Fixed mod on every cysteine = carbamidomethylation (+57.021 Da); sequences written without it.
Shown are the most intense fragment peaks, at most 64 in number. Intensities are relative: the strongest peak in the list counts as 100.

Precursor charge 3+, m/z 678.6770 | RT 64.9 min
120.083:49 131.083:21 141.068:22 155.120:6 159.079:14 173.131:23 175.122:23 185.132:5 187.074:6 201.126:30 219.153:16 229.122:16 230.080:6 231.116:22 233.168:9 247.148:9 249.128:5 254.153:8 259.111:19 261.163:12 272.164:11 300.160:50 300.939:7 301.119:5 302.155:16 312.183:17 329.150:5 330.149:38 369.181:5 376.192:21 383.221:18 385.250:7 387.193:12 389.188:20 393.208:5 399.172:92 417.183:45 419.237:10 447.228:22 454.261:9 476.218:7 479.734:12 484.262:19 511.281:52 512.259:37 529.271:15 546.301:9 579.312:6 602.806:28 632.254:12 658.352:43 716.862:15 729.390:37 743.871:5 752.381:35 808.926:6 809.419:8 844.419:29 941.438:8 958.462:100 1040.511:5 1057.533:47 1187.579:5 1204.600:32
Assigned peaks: none
Peptide: none found
Precursor neutral mass: 2033.009 Da

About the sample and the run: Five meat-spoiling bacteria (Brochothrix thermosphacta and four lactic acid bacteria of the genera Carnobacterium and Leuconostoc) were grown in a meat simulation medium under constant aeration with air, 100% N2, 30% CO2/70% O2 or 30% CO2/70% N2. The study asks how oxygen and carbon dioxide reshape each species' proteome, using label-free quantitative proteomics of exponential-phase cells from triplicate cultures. Digestion: trypsin. Instrument: Q Exactive HF-X; fragmentation: HCD.